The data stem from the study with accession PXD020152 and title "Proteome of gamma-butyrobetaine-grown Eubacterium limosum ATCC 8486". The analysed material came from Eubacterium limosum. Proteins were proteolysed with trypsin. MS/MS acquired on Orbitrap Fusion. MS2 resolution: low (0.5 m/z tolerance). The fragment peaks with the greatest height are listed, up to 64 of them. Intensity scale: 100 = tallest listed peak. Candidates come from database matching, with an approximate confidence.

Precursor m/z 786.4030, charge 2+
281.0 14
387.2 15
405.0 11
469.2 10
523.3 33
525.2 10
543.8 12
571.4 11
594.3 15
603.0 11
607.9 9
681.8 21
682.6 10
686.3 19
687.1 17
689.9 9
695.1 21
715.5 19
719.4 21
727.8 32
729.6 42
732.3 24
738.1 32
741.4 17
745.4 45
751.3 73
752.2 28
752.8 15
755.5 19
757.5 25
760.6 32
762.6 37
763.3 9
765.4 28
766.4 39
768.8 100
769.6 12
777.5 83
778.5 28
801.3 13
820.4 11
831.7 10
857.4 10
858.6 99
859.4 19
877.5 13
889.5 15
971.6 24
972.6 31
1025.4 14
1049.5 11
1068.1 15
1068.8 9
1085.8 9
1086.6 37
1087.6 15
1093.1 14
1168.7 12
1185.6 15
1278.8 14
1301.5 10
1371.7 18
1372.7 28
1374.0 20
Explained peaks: 858.6 (y7) | 777.5 (p-H2O^2) | 1086.6 (y9) | 523.3 (y4) | 971.6 (y8) | 686.3 (y12^2 or a7) | 1371.7 (y12) | 1185.6 (y10) | 1087.6 (y9 iso1) | 387.2 (b4) | 594.3 (y5) | 1278.8 (b12) | 877.5 (b8) | 1168.7 (y10-NH3) | 543.8 (y9^2) | 1049.5 (b10)
First choice: VTGEVDIYTATQFK (confident, 99%)
Modifications: none
Molecular formula: C71H110N16O24
Intensity explained: 29%
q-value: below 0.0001
From protein: Anti-sigma factor antagonist (B2M23_11780, A0AAC9QUH5)
Organism: Eubacterium limosum
Measured neutral mass: 1570.791 Da
Stretches of unproven order: V1-T2, G3-E4, T11-Q12, F13-K14